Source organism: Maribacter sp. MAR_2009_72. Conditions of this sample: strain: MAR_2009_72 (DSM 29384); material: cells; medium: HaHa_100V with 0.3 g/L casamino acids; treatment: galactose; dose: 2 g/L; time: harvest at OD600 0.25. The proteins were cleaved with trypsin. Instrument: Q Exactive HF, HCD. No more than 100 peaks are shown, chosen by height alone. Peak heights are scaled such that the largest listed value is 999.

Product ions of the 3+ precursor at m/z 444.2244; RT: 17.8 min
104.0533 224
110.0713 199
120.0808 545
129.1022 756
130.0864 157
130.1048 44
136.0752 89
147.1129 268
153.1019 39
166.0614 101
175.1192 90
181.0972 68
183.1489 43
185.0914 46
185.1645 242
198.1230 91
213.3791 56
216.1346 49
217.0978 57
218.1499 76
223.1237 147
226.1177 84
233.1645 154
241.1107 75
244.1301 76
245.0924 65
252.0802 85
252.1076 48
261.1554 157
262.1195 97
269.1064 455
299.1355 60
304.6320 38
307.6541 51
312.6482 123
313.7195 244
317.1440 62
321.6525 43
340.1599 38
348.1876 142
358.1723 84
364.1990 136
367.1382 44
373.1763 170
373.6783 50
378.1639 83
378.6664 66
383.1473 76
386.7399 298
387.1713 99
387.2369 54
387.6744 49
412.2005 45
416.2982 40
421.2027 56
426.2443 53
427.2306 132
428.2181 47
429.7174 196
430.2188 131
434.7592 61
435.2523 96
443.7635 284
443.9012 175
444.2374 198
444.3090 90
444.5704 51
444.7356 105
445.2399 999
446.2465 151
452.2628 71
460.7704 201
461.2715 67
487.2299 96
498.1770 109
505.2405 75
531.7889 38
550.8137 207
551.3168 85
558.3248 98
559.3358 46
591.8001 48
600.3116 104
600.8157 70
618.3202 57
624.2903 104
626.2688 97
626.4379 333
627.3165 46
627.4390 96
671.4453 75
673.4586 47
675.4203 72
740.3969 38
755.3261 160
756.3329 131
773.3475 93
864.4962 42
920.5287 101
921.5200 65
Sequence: MHNDKFIPSNK [very strong, 99%]
Modified residues: none | Elemental formula: C58H91N17O17S | Monoisotopic mass: 1329.6500 Da | Backbone bonds with an ion: 10 of 10 | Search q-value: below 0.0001 | Order not shown by the fragments: none
Assigned peaks:
104.05,imm. M
110.07,imm. H
120.08,imm. F
129.10,y1-H2O
130.09,y1-NH3
130.10,y1-H2O isotope
147.11,y1
223.12,y4^2+
241.11,a2
244.13,y2-NH3
261.16,y2
269.11,b2
299.14,int(PSN)
304.63,b5-H2O^2+
348.19,y3
358.17,int(NDK)
367.14,int(HND)
378.16,b6-H2O^2+
378.67,b6-H2O^2+ isotope
383.15,b3
387.17,b6^2+
387.67,b6^2+ isotope
427.23,y4-H2O
428.22,y4-NH3
498.18,b4
505.24,int(NDKF)
558.32,y5
591.80,y10-NH3^2+
600.31,y10^2+
600.82,y10^2+ isotope
626.27,b5
755.33,b6-H2O
756.33,b6-H2O isotope
773.35,b6